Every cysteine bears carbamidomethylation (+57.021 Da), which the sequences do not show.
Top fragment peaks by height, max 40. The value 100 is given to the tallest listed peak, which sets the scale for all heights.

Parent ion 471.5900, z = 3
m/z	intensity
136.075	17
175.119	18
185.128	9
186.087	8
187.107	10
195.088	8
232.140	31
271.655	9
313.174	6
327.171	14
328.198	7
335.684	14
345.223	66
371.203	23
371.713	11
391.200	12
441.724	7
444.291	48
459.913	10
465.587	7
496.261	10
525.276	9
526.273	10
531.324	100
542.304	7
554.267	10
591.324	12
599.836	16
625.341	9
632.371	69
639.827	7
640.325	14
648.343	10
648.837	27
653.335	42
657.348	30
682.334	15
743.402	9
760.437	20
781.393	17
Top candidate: VDRPGQQTSVIGR
P(correct): 0.99
Molecular formula: C58H101N21O20 | Precursor error: -3.5 ppm | Intensity explained: 77% | Protein match: Pescadillo homolog (PES1, O00541) | Protein positions: 378-390 | Protein's organism: Homo sapiens
Identified fragments:
* 175.12 = y1
* 186.09 = GQ internal
* 187.11 = a2
* 232.14 = y2
* 327.17 = b6++
* 328.20 = y3-NH3
* 345.22 = y3
* 371.20 = b3
* 371.71 = y7-H2O++
* 391.20 = b7++
* 441.72 = b8++
* 444.29 = y4
* 465.59 = precursor-H2O+++
* 525.28 = b5
* 531.32 = y5
* 599.84 = y11++
* 625.34 = a6
* 632.37 = y6
* 648.34 = y12-H2O++
* 648.84 = y12-NH3++
* 653.34 = b6
* 657.35 = y12++
* 743.40 = y7-NH3
* 781.39 = b7

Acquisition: Sample origin: Homo sapiens. Fragmentation mode: HCD.